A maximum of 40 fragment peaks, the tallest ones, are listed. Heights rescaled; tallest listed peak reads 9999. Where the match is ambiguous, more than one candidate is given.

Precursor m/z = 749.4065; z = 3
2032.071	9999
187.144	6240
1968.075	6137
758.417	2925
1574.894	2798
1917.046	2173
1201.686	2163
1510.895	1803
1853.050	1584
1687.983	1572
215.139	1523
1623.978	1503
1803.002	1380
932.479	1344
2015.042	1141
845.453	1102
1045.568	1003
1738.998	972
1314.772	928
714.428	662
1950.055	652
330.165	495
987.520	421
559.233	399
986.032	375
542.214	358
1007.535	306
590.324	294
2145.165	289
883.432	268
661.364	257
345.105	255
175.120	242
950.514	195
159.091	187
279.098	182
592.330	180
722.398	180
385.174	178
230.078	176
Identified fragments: no ion series assigned
Best hit: no peptide assigned

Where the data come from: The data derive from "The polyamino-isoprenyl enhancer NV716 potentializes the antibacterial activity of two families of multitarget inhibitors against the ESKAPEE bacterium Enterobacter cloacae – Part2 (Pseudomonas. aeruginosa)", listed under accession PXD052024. The sample was taken from Pseudomonas aeruginosa BWHPSA046. Sample conditions: strain: PAO1; material: total cell lysate; extract: streptavidin enrichment of desthiobiotin-clicked proteins. Proteins were digested with trypsin. MS used: Q Exactive Plus. Fragment peaks have been charge-reduced to 1+ wherever their charge could be determined.